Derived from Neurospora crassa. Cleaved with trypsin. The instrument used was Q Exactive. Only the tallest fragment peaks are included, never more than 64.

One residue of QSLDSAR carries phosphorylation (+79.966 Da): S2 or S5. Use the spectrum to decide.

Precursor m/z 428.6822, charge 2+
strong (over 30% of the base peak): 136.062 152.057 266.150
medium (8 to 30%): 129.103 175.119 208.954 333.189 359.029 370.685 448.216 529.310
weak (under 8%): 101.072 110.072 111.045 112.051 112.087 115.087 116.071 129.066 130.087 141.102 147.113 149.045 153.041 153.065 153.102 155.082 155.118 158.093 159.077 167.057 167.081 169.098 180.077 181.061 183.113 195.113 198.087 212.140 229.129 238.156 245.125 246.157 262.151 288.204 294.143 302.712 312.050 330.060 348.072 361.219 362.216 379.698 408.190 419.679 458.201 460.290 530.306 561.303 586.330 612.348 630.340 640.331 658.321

The peptide is QS[Phospho]LDSAR; the site is S2. Ion(s) y3 at 333.189, y4 at 448.216 and y5 at 561.303: match for S2, no match for S5.

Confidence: near certain
Peak annotations: 101.072 [a1], 112.087 [imm(R-NH3)], 158.093 [y1-NH3], 175.119 [y1], 198.087 [b2-H3PO4], 229.129 [y2-NH3], 246.157 [y2], 333.189 [y3], 379.698 [precursor-H3PO4^2+], 419.679 [precursor-H2O^2+], 448.216 [y4], 561.303 [y5]